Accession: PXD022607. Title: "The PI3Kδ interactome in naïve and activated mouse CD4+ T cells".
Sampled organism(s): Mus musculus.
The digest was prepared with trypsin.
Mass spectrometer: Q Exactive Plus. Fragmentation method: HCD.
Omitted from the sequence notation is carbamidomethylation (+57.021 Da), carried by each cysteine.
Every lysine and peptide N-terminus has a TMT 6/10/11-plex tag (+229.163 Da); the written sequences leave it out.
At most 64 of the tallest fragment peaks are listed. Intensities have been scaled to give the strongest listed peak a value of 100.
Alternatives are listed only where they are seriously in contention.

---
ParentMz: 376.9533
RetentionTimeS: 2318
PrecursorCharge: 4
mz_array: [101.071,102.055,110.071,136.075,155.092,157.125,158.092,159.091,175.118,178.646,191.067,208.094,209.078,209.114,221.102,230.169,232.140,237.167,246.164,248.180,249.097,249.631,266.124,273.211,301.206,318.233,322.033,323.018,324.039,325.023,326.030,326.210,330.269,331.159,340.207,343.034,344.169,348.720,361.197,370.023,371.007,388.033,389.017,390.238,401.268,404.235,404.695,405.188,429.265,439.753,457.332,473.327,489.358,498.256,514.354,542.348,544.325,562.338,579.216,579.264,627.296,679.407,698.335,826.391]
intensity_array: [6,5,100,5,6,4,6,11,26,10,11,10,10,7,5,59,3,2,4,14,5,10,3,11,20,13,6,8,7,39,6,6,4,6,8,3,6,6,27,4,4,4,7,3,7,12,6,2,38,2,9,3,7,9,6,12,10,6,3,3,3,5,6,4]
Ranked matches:
* AQIHQAEHWR (99%)
PTMs: only the fixed ones
Molecular formula: C64[13C]4H102N21[15N]O17
Share of listed intensity explained: 61%
Source protein: Epithelial-stromal interaction protein 1 (Epsti1, Q8VDI1)
Protein positions: 270-279
Taxon: Mus musculus
Residues whose order the peaks leave open: none
Assigned peaks:
101.071 imm Q
102.055 imm E
110.071 imm H
158.092 y(1)-NH3
159.091 imm W
175.118 y(1)
230.169 tag ion
249.631 y(3)++
266.124 int. HQ
273.211 a(1)
301.206 b(1)
340.207 b(4)++
344.169 y(2)-NH3
361.197 y(2)
401.268 a(2)
404.235 b(5)++
404.695 y(6)-H2O++
405.188 y(6)-NH3++
429.265 b(2)
439.753 b(6)++
498.256 y(3)
514.354 a(3)
542.348 b(3)
627.296 y(4)
679.407 b(4)
698.335 y(5)
826.391 y(6)